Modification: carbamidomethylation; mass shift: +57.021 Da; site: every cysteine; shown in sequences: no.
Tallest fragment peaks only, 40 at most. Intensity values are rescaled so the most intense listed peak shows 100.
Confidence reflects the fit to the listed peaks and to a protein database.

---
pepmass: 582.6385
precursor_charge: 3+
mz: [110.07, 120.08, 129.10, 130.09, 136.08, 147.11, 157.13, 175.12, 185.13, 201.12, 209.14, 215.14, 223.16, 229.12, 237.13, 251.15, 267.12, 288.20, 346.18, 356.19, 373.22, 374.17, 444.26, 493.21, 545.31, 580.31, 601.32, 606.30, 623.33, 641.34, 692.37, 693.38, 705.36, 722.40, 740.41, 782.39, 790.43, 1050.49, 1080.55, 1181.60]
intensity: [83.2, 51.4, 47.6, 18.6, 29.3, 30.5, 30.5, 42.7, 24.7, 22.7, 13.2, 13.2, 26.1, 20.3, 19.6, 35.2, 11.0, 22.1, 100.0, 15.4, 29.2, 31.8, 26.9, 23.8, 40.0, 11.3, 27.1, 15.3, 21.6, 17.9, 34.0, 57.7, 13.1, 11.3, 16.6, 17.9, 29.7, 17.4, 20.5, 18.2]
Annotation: 175.12 y1 +R | 288.20 y2 +L | 580.31 y4 +YE | 782.39 y6 +AM | 1080.55 y9 +GQL | 1181.60 y10 +T | 185.13 b2 +IA | 705.36 b8-H2O | 157.13 a2 | 110.07 imm(H) | 136.08 imm(Y)
Rank 1: IAVGSHTGQLAMYELR, probability 0.90
Mods: none; Chemical formula: C76H124N22O23S; Matched intensity: 28%; Bond coverage: 7 of 15; Measured neutral mass: 1744.894 Da; Order not fixed by the main ion series: I1-A2, V3-H6, G8-L10, A11-M12, Y13-E14

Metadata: Species in the dataset: Spodoptera frugiperda and Trichoplusia ni. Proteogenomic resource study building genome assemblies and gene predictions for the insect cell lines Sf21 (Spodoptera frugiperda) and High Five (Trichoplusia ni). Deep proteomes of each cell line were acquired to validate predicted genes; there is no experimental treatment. Sample details: strain: Sf21; material: cells; extract: tryptic peptides, high pH reversed-phase prefractionated; method: MaxQuant Andromeda peak list, HCD FTMS. Proteolysis was carried out with trypsin. These are deconvoluted peaks, so an ion of higher charge, the precursor included, can appear at its 1+ m/z.